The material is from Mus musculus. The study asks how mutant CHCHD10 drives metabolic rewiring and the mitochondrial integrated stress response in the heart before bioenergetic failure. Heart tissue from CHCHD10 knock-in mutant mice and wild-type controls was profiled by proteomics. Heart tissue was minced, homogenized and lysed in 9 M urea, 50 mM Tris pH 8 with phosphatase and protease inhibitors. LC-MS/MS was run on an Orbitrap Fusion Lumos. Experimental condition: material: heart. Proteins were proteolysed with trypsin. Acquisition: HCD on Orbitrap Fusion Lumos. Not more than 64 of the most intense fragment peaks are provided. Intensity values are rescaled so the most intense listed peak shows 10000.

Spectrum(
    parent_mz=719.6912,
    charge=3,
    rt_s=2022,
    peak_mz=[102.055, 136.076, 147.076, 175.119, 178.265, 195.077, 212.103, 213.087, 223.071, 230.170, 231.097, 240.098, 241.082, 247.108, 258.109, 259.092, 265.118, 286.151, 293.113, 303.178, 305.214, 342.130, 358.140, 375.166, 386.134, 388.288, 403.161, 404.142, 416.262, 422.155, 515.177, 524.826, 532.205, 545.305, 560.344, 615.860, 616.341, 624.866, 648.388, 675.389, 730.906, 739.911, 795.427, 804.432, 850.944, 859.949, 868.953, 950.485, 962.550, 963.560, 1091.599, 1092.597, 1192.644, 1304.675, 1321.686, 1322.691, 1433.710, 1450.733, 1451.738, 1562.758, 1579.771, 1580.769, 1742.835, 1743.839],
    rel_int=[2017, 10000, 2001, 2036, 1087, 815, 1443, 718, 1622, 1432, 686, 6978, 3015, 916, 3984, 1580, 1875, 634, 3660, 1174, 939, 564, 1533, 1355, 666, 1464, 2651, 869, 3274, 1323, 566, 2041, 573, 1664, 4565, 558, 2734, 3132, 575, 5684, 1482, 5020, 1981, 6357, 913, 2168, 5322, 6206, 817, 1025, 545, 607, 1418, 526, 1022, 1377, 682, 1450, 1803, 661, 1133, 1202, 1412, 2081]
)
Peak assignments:
102.055	a1+
136.076	Imm-Y
175.119	y1+
213.087	internal ET-H2O
231.097	internal ET
240.098	b2-H2O+
241.082	b2-NH3+
258.109	b2+
259.092	internal EE
265.118	internal YE-CO
286.151	y2-NH3+
293.113	internal YE
303.178	y2+
305.214	cleaved tag
403.161	b3-H2O+
404.142	b3-NH3+
416.262	y3+
422.155	internal YEE
524.826	y6++
532.205	b4-H2O+
545.305	y4+
560.344	y7++
615.860	y8-H2O++
616.341	y5+
624.866	y8++
675.389	y9++
730.906	y10-H2O++
739.911	y10++
795.427	y11-H2O++
804.432	y11++
859.949	y12-H2O++
868.953	y12++
950.485	y13++
Assignment: EQYEEETEAK[TMTpro]AELQR (confidence 99%)
PTMs: a TMTpro tag on K10
Calculated monoisotopic mass: 2156.0558 Da
Error: -1.9 ppm
Bond coverage: 13 of 14
Source protein: Myosin-7 (Myh7, Q91Z83)
Taxon: Mus musculus
Precursor neutral mass: 2156.052 Da
Residues whose order the peaks leave open: E1-Q2